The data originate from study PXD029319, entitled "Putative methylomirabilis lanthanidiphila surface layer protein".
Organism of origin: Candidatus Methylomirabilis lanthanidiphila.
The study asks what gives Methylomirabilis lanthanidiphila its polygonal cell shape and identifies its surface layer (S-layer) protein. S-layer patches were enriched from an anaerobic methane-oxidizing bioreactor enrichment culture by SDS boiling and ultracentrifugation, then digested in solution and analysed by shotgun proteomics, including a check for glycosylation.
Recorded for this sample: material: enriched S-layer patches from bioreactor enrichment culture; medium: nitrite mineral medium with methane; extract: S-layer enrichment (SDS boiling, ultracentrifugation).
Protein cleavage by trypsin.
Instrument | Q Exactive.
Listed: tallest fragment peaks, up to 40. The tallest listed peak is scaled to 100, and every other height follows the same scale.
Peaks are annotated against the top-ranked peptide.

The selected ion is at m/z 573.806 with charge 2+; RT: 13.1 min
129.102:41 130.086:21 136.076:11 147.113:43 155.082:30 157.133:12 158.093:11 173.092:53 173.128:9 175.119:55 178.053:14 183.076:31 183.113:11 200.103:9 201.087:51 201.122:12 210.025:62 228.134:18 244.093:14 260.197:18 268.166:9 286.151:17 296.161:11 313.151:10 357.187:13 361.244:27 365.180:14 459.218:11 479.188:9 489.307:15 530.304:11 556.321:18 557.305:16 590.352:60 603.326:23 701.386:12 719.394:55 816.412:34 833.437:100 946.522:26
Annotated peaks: y1 = 147.113, y2 = 260.197, y3 = 361.244, y4 = 489.307, y5 = 590.352, y6 = 719.394, y7 = 833.437, y8 = 946.522, b2 = 201.087, y1-H2O = 129.102, y1-NH3 = 130.086, y6-H2O = 701.386, y7-NH3 = 816.412, b2-H2O = 183.076, b3-H2O = 296.161, a2 = 173.092, int(LN) = 228.134, int(NE) = 244.093
Leading candidate: EALNETQTIK (0.99)
PTMs: none; Backbone bonds with an ion: 8 of 9; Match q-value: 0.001; Protein's organism: Candidatus Methylomirabilis; Residues the ladder does not order: E1-A2